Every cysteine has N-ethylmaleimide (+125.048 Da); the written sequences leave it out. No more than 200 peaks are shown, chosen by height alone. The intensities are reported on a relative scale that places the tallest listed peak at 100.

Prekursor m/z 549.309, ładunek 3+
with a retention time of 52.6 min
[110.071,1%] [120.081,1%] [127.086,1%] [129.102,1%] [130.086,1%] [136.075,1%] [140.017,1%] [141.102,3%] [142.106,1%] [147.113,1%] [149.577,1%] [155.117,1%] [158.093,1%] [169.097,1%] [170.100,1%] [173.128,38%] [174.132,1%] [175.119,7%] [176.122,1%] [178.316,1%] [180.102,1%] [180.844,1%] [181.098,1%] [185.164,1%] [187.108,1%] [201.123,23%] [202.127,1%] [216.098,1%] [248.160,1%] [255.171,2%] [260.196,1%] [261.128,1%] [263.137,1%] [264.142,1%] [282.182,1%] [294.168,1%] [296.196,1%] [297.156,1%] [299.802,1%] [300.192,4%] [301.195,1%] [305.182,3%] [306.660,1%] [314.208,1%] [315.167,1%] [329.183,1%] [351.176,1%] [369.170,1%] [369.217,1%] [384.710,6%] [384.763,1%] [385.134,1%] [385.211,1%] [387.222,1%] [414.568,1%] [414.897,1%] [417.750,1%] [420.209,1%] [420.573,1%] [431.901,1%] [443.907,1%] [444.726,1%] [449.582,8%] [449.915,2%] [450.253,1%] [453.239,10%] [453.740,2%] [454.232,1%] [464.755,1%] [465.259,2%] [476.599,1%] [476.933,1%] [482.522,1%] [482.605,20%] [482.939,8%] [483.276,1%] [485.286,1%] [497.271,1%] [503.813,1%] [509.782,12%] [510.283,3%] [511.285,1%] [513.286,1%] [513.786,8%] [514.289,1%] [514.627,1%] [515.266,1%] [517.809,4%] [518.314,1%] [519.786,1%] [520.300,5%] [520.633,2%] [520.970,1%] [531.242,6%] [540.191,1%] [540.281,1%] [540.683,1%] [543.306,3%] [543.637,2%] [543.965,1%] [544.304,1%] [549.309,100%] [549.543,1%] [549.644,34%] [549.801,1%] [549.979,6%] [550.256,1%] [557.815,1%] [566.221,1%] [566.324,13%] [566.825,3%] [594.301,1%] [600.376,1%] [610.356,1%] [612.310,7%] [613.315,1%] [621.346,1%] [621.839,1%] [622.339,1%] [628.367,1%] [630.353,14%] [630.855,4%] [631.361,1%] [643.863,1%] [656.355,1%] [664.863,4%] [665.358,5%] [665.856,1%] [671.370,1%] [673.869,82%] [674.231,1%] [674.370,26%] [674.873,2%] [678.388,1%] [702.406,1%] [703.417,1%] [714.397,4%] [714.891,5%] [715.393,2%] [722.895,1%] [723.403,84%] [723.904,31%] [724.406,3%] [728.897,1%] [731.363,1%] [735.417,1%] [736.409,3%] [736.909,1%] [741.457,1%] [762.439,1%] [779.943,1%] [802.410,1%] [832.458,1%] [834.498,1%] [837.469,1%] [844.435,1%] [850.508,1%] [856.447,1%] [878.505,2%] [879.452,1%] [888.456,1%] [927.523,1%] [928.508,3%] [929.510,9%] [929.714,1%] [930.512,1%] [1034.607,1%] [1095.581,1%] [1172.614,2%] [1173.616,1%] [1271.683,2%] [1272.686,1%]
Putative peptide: SLVSQLLHRPPAGDR
Est. probability: 0.99
Modified residues: none
Elemental formula: C71H120N24O21
Theoretical neutral mass: 1644.9060 Da
Bonds covered: 10 of 14
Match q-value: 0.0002
Fragment ions: 175.119 [y1]; 612.310 [y6]; 306.660 [y6²⁺]; 384.710 [y7²⁺]; 453.239 [y8²⁺]; 509.782 [y9²⁺]; 566.324 [y10²⁺]; 630.353 [y11²⁺]; 673.869 [y12²⁺]; 449.582 [y12³⁺]; 723.403 [y13²⁺]; 482.605 [y13³⁺]; 779.943 [y14²⁺]; 520.300 [y14³⁺]; 201.123 [b2]; 300.192 [b3]; 387.222 [b4]; 628.367 [b6]; 741.457 [b7]; 878.505 [b8]; 1034.607 [b9]; 517.809 [b9²⁺]; 736.409 [b14²⁺]; 158.093 [y1-NH3]; 594.301 [y6-H2O]; 444.726 [y8-NH3²⁺]; 621.346 [y11-H2O²⁺]; 621.839 [y11-NH3²⁺]; 664.863 [y12-H2O²⁺]; 665.358 [y12-NH3²⁺]; 714.397 [y13-H2O²⁺]; 714.891 [y13-NH3²⁺]; 282.182 [b3-H2O]; 369.217 [b4-H2O]; 497.271 [b5-H2O]; 610.356 [b6-H2O]; 173.128 [a2]; 600.376 [a6]; 543.306 [prec-H2O³⁺]; 549.309 [prec³⁺]; 141.102 [internal PA-CO]; 169.097 [internal PA]; 187.108 [internal VS]; 216.098 [internal SQ]; 294.168 [internal HR]; 297.156 [internal VSQ-H2O]; 315.167 [internal VSQ]; 329.183 [internal SQL]; 110.071 [imm H]; 142.106 [internal PA-CO+i]; 170.100 [internal PA+i]; 174.132 [a2+i]; 176.122 [y1+i]; 202.127 [b2+i]; 301.195 [b3+i]; 385.211 [y7²⁺+i]; 449.915 [y12³⁺+i]; 450.253 [y12³⁺+2i]; 453.740 [y8²⁺+i]; 482.939 [y13³⁺+i]; 483.276 [y13³⁺+2i]; 510.283 [y9²⁺+i]; 518.314 [b9²⁺+i]; 520.633 [y14³⁺+i]; 520.970 [y14³⁺+2i]; 543.637 [prec-H2O³⁺+i]; 549.644 [prec³⁺+i]; 549.979 [prec³⁺+2i]; 566.825 [y10²⁺+i]; 613.315 [y6+i]; 622.339 [y11-NH3²⁺+i]; 630.855 [y11²⁺+i]; 631.361 [y11²⁺+2i]; 665.856 [y12-NH3²⁺+i]; 674.370 [y12²⁺+i]; 674.873 [y12²⁺+2i]; 715.393 [y13-NH3²⁺+i]; 723.904 [y13²⁺+i]; 724.406 [y13²⁺+2i]; 736.909 [b14²⁺+i]

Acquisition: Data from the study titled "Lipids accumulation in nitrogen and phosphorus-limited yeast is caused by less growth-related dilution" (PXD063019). The study covers Yarrowia lipolytica and Rhodotorula toruloides. The proteins underwent trypsin digestion. Fragment ions were generated by HCD.